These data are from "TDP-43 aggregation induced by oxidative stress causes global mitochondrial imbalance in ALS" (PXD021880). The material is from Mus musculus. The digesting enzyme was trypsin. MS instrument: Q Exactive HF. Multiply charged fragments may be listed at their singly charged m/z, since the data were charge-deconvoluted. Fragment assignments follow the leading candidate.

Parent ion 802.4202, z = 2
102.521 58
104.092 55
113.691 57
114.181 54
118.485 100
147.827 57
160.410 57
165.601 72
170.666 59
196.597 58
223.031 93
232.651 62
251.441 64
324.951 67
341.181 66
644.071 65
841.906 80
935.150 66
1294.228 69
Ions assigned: 341.181 b3 +(-17.03)-QTK
Top hit: (-17.03)-QTKFLEEIKNQDK
Estimated probability: 0.60
Observed mass: 1602.826 Da